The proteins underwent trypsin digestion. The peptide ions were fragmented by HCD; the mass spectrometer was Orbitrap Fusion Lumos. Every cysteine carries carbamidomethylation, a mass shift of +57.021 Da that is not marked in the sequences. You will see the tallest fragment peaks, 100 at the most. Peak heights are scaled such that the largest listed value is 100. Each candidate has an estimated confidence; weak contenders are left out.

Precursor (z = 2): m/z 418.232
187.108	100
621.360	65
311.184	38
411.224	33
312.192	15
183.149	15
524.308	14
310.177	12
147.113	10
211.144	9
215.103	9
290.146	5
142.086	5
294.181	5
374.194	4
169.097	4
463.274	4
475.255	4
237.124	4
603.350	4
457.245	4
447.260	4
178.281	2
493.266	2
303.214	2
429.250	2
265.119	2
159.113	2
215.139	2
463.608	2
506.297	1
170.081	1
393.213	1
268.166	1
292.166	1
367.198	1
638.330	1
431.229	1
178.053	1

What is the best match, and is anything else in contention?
{"DVPITYK": 0.98}

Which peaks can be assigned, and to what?
147.113 → y1+
310.177 → y2+
411.224 → y3+
524.308 → y4+
621.360 → y5+
311.184 → y5++
215.103 → b2+
292.166 → y2-H2O+
393.213 → y3-H2O+
506.297 → y4-H2O+
603.350 → y5-H2O+
187.108 → a2+
183.149 → int PI-CO
211.144 → int PI
215.139 → int IT
237.124 → int TY-CO
265.119 → int TY
294.181 → int PIT-H2O
312.192 → int PIT
475.255 → int PITY

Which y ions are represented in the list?
y1, y2, y3, y4 and y5.

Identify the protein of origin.
DNA-directed RNA polymerase III subunit RPC2 (POLR3B, Q9NW08, Homo sapiens), residues 853 to 859 (other genes whose proteins hold it: 1).